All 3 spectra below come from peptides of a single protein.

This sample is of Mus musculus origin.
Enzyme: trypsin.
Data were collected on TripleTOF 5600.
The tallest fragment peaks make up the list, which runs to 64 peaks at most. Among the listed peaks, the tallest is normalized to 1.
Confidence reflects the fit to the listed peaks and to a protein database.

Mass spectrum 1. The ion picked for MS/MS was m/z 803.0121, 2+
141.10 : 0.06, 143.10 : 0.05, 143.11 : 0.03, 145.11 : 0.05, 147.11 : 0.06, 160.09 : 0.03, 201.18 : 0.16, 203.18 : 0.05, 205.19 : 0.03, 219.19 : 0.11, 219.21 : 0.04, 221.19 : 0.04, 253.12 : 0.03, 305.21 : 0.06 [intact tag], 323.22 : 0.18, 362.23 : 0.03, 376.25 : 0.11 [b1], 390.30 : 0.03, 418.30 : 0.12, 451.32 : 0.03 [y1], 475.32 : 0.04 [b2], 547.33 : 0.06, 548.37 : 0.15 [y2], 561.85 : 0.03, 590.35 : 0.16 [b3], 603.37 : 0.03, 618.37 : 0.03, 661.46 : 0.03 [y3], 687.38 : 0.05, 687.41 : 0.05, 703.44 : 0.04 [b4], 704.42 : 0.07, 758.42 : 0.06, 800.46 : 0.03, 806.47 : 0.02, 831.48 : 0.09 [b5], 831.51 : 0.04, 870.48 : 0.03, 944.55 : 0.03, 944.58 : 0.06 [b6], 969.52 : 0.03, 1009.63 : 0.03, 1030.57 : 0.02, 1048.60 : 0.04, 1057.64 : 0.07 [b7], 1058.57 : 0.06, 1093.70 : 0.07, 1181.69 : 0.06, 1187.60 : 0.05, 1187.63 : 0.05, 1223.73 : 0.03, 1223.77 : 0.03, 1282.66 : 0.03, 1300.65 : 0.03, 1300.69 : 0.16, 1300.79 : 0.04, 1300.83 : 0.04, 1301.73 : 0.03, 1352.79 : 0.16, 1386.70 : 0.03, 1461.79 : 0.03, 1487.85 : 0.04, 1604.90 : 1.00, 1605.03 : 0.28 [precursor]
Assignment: (itraq8)-AVDLQILPK(itraq8)
Estimated confidence: 99%

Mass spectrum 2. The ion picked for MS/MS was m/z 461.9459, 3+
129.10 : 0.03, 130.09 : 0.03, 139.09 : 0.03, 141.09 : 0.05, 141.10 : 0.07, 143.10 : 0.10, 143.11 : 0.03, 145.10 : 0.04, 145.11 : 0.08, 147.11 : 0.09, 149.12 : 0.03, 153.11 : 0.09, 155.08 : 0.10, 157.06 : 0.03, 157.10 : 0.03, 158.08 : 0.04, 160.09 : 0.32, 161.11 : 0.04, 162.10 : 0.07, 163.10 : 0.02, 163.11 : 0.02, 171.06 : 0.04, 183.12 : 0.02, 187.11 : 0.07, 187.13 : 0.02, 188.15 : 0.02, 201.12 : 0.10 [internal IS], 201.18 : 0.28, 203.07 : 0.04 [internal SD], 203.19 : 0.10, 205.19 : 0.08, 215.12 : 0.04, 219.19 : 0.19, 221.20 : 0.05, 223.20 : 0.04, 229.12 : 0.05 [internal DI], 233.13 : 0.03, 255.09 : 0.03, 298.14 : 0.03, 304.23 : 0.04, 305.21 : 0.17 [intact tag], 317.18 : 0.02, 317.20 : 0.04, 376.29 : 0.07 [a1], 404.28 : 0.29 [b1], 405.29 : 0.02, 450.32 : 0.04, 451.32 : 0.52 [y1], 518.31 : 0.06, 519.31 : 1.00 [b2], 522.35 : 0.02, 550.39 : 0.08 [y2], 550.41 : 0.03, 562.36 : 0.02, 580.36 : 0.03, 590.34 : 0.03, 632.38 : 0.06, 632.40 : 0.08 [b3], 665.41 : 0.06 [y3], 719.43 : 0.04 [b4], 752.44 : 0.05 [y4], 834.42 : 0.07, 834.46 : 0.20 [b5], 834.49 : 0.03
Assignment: (itraq8)-VDISDVK(itraq8)
Estimated confidence: 99%

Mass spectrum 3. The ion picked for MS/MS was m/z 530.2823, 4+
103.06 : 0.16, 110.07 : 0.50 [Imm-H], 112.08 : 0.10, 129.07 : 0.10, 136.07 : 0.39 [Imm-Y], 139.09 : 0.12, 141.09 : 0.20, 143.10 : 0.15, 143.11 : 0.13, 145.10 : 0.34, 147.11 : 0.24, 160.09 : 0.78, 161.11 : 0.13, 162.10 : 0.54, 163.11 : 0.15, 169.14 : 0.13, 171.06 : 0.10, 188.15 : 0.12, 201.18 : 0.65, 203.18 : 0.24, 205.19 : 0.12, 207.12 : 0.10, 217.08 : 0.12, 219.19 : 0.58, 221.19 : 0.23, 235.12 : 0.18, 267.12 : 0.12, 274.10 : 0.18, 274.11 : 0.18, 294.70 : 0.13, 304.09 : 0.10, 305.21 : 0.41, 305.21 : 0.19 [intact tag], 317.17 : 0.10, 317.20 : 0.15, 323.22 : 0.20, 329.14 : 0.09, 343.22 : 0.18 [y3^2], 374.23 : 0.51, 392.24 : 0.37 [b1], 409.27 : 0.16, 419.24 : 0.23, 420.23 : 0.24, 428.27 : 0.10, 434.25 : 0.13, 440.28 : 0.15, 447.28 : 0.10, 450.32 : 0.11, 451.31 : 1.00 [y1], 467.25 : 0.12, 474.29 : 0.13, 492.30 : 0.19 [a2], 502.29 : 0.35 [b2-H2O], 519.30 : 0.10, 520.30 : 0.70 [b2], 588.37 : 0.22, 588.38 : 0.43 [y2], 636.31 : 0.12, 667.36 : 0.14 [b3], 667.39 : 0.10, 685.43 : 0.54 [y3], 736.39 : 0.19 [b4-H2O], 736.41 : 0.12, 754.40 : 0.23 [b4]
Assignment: (itraq8)-SQFSLTNGMYPHK(itraq8)
Estimated confidence: 99%

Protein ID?
Large ribosomal subunit protein eL6 (Rpl6, P47911).

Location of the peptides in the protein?
VDISDVK (209-215), AVDLQILPK (260-268), SQFSLTNGMYPHK (281-293).

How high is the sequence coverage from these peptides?
covered=29; length=296 residues; coverage=10%